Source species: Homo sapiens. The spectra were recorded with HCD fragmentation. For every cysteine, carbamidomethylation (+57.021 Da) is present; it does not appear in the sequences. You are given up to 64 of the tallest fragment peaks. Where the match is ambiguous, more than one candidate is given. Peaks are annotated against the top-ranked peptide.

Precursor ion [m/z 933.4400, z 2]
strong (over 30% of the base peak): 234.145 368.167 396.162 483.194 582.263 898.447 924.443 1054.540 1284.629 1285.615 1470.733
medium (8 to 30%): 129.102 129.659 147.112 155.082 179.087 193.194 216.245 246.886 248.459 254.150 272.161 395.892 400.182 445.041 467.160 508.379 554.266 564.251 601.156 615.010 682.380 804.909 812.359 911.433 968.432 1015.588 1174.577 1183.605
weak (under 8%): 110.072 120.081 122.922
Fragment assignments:
y1 147.112
y2 234.145
y6 682.380
y8 898.447
y10 1054.540
y12 1284.629
y14 1470.733
b4 396.162
b5 483.194
b6 582.263
b8 812.359
b10 968.432
y1-H2O 129.102
b6-H2O 564.251
a4 368.167
a6 554.266
precursor-H2O²⁺ 924.443
immonium H 110.072
immonium F 120.081
Candidate peptides:
- SNGHSVTEGVSETSFLSK (highly likely)
Mods: none; Chemical formula: C78H124N22O31; Monoisotopic mass: 1864.8803 Da; Backbone bonds with an ion: 8 of 17; Neutral mass: 1864.865 Da; Order not shown by the fragments: S1-H4, T7-E8, G9-V10, S11-E12, T13-L16